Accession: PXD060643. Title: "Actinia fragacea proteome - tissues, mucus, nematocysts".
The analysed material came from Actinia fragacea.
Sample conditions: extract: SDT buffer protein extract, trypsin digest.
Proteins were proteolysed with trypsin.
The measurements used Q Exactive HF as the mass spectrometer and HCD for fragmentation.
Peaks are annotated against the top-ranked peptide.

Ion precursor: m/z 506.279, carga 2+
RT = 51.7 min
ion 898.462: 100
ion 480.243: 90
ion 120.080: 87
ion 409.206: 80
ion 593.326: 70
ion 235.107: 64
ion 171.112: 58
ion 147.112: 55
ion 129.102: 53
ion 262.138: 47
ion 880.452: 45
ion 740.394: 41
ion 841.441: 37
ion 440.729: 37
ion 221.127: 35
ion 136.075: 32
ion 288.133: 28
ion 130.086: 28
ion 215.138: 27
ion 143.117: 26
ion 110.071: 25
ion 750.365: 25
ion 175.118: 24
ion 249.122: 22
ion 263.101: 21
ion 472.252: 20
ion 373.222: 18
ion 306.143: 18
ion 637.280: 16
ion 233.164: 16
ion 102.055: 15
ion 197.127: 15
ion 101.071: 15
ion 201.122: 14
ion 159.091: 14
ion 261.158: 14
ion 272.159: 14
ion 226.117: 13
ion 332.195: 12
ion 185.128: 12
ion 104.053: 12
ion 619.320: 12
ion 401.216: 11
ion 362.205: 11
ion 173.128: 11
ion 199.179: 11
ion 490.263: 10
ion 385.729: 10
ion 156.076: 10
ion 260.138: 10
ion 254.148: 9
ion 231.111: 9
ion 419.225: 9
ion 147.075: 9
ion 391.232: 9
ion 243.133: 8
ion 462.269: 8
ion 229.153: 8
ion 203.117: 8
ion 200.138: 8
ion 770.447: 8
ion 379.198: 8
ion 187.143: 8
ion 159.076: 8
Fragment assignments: 147.11 y1, 262.14 y2, 409.21 y3, 480.24 y4, 593.33 y5, 740.39 y6, 841.44 y7, 898.46 y8, 171.11 b2, 272.16 b3, 419.23 b4, 129.10 y1-H2O, 130.09 y1-NH3, 880.45 y8-H2O, 440.73 y8-H2O(2+), 254.15 b3-H2O, 401.22 b4-H2O, 143.12 a2, 391.23 a4, 159.08 GT internal, 185.13 LA internal, 221.13 TF-CO internal, 231.11 TF-H2O internal, 233.16 FL-CO internal, 235.11 FD-CO internal, 249.12 TF internal, 261.16 FL internal, 263.10 FD internal, 288.13 GTF-H2O internal, 306.14 GTF internal, 332.20 FLA internal, 362.21 TFL internal, 120.08 imm(F)
Call: IGTFLAFDK (0.99)
Modified residues: none | Molecular formula: C49H74N10O13 | Theoretical neutral mass: 1010.5437 Da | Bond coverage: 8 of 8 | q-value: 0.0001 | Protein match: Small nuclear ribonucleoprotein-associated protein (LOC116299554, A0A6P8I669) | Precursor neutral mass: 1010.543 Da | Specificity: one end was not made by the enzyme | Order taken from the database: none